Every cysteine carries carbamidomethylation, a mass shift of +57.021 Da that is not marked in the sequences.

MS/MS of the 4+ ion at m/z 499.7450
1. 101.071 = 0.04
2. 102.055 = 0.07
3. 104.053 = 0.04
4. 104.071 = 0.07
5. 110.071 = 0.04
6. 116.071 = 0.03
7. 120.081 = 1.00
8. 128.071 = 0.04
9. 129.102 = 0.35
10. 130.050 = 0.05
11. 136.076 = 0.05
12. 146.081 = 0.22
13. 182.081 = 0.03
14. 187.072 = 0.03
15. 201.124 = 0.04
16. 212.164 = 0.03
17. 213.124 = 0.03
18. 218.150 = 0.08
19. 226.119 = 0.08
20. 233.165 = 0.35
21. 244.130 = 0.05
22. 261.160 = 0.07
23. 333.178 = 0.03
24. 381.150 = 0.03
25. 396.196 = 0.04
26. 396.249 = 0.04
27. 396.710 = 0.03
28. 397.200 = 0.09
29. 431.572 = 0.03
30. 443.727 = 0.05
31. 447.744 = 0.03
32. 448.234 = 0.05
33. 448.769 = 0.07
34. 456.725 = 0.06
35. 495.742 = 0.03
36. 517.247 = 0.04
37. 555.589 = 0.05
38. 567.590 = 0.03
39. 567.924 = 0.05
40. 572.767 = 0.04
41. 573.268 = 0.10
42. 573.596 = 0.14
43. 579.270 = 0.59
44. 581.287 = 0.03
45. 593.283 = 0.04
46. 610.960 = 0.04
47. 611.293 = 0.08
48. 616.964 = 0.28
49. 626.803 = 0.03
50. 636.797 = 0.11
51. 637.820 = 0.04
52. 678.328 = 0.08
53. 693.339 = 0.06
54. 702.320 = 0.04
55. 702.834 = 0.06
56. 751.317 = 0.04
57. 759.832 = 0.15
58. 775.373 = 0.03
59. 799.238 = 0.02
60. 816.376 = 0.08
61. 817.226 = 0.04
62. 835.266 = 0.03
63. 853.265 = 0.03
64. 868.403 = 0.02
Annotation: 218.150 y2+, 333.178 y3+, 678.328 y11++, 775.373 y13++, 517.247 y13+++, 868.403 y15++, 579.270 y15+++, 616.964 y16+++, 261.160 b2+, 702.834 b12++, 201.124 y2-NH3+, 233.165 a2+, 187.072 internal GE, 244.130 internal DK, 381.150 internal GEGH, 101.071 Q immonium, 102.055 E immonium, 104.053 M immonium, 110.071 H immonium, 120.081 F immonium
Peptide call: FLGEGHHRVQENQMDKA - 0.90
Calculated monoisotopic mass: 1994.9381 Da; Mass error: +6.4 ppm; Explained intensity: 52%; Bond coverage: 7 of 16; Protein: Secretogranin-1 (CHGB, P05060); Position in protein: 440-456; Residues the ladder does not order: G3-E4, G5-H6, H7-N12, Q13-M14, K16-A17

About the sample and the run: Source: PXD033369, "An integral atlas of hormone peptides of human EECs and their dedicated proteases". organism=Homo sapiens. Human ileum-derived organoids with doxycycline-inducible NEUROG3 were differentiated into enteroendocrine cells to study prohormone processing. CRISPR-Cas9 knockouts of hormone-processing proteases (PCSK1, PCSK2, PCSK1/PCSK2, CPE, CPB1 and others) were compared with parental and wild-type sibling clones by peptidomics of intracellular lysates and stimulated secretomes, in technical triplicates. The peptides were measured without protease digestion. Measurements were performed with Orbitrap Exploris 480 as the instrument.